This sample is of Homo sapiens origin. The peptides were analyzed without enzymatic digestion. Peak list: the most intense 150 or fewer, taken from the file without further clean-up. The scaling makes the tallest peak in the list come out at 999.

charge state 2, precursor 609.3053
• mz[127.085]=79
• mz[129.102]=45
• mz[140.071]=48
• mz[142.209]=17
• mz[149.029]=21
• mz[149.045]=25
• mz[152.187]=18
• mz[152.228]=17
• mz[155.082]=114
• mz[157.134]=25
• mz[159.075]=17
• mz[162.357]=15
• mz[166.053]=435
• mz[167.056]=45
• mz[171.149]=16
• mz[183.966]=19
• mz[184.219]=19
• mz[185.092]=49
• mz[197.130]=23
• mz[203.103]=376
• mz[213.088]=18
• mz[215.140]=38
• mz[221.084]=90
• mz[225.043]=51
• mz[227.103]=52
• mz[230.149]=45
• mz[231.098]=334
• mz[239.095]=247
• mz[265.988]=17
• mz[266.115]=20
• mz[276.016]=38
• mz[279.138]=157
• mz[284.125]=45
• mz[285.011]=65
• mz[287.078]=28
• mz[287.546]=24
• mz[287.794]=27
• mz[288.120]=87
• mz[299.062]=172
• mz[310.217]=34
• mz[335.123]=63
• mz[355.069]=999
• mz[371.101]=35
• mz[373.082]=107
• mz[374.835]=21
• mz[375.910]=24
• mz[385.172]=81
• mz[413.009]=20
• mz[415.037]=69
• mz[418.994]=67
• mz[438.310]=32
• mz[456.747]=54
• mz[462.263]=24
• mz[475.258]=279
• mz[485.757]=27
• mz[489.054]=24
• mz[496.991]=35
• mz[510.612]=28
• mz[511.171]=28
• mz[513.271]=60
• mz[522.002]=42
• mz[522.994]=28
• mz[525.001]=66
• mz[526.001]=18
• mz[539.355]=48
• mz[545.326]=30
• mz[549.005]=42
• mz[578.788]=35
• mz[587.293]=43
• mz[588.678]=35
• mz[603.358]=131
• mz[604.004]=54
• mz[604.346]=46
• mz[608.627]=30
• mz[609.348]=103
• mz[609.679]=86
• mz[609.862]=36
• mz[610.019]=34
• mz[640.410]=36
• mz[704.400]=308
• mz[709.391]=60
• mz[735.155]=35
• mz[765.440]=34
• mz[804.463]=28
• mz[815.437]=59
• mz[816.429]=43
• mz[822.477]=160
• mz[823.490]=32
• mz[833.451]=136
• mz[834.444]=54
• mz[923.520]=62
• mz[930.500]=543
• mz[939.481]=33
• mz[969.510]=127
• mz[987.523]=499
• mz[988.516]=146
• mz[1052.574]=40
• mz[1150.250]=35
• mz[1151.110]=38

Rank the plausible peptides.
{"TEGPETKPVLM[+15.9949]": "firm"}

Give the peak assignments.
int GP-CO (127.085); int GP (155.082); y1 (166.053); y1 isotope (167.056); int PV (197.130); a2 (203.103); b2-H2O (213.088); y2-CH4SO (215.140); int PE (227.103); int TK (230.149); b2 (231.098); int EGP-H2O (266.115); y2 (279.138); int EGP (284.125); b3 (288.120); b4 (385.172); int KPVL (438.310); y8-H2O++ (456.747); y4 (475.258); y9-NH3++ (485.757); y5-CH4SO (539.355); y5 (603.358); y6 (704.400); y7-H2O (815.437); y7-NH3 (816.429); y7 (833.451); y9-CH4SO (923.520); y8 (930.500); b9 (939.481); y9-H2O (969.510); y9 (987.523); b10 (1052.574)